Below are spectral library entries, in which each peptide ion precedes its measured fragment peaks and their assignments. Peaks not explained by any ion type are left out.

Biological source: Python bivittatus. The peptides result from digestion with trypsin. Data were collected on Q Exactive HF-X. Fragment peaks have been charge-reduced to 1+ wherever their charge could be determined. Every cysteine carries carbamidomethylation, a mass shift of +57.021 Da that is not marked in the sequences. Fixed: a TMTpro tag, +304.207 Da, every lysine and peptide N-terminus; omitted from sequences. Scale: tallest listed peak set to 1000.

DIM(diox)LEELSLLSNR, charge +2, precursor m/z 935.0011
m/z 158.093 intensiteit 23 y1-NH3
m/z 175.119 intensiteit 93 y1
m/z 272.136 intensiteit 17 y2-NH3
m/z 305.214 intensiteit 66 cleaved tag
m/z 376.194 intensiteit 21 y3
m/z 420.242 intensiteit 116 b1
m/z 489.279 intensiteit 16 y4
m/z 533.326 intensiteit 26 b2
m/z 689.395 intensiteit 29 y6
m/z 696.356 intensiteit 44 b3
m/z 802.479 intensiteit 61 y7
m/z 809.440 intensiteit 26 b4
m/z 926.005 intensiteit 16 parent-H2O^2
m/z 931.521 intensiteit 43 y8
m/z 938.484 intensiteit 45 b5
m/z 1060.566 intensiteit 27 y9
m/z 1067.525 intensiteit 66 b6
m/z 1173.651 intensiteit 25 y10
m/z 1180.613 intensiteit 26 b7
m/z 1249.635 intensiteit 44 b8-H2O
m/z 1267.644 intensiteit 24 b8
m/z 1336.679 intensiteit 37 y11
m/z 1362.722 intensiteit 16 b9-H2O
m/z 1449.762 intensiteit 162 y12
m/z 1868.999 intensiteit 1000 parent
Est. probability: 0.90

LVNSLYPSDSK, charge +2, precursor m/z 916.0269
m/z 136.076 intensiteit 35 immonium Y
m/z 305.214 intensiteit 197 cleaved tag
m/z 390.304 intensiteit 165 a1
m/z 418.299 intensiteit 477 b1
m/z 451.320 intensiteit 158 y1
m/z 489.372 intensiteit 30 a2
m/z 517.367 intensiteit 261 b2
m/z 538.352 intensiteit 375 y2
m/z 631.410 intensiteit 178 b3
m/z 653.380 intensiteit 72 y3
m/z 690.447 intensiteit 55 a4
m/z 700.432 intensiteit 48 b4-H2O
m/z 718.442 intensiteit 269 b4
m/z 740.412 intensiteit 40 y4
m/z 803.532 intensiteit 119 a5
m/z 813.515 intensiteit 118 b5-H2O
m/z 819.453 intensiteit 56 y5-H2O
m/z 831.527 intensiteit 416 b5
m/z 837.464 intensiteit 1000 y5
m/z 907.022 intensiteit 26 parent-H2O^2
m/z 966.595 intensiteit 121 a6
m/z 977.563 intensiteit 30 b6-NH3
m/z 994.590 intensiteit 477 b6
m/z 1000.528 intensiteit 308 y6
m/z 1113.612 intensiteit 65 y7
m/z 1200.644 intensiteit 82 y8
m/z 1293.702 intensiteit 84 b9
m/z 1314.687 intensiteit 89 y9
m/z 1413.754 intensiteit 72 y10
m/z 1831.044 intensiteit 777 parent
Est. probability: 0.99

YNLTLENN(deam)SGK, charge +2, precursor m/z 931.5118
m/z 305.214 intensiteit 173 cleaved tag
m/z 440.283 intensiteit 121 a1
m/z 451.320 intensiteit 133 y1
m/z 468.278 intensiteit 262 b1
m/z 508.342 intensiteit 193 y2
m/z 554.326 intensiteit 33 a2
m/z 582.321 intensiteit 280 b2
m/z 595.374 intensiteit 775 y3
m/z 667.410 intensiteit 112 a3
m/z 695.405 intensiteit 239 b3
m/z 710.401 intensiteit 240 y4
m/z 768.458 intensiteit 29 a4
m/z 778.443 intensiteit 51 b4-H2O
m/z 796.453 intensiteit 271 b4
m/z 807.414 intensiteit 21 y5-NH3
m/z 824.443 intensiteit 216 y5
m/z 881.541 intensiteit 29 a5
m/z 891.527 intensiteit 76 b5-H2O
m/z 909.540 intensiteit 140 b5
m/z 922.505 intensiteit 50 parent-H2O^2
m/z 935.475 intensiteit 30 y6-H2O
m/z 953.486 intensiteit 165 y6
m/z 1010.581 intensiteit 23 a6
m/z 1038.579 intensiteit 223 b6
m/z 1066.570 intensiteit 127 y7
m/z 1152.619 intensiteit 177 b7
m/z 1167.619 intensiteit 133 y8
m/z 1267.650 intensiteit 265 b8
m/z 1280.700 intensiteit 47 y9
m/z 1354.680 intensiteit 48 b9
m/z 1377.717 intensiteit 21 y10-NH3
m/z 1394.748 intensiteit 70 y10
m/z 1862.009 intensiteit 1000 parent
Est. probability: 0.99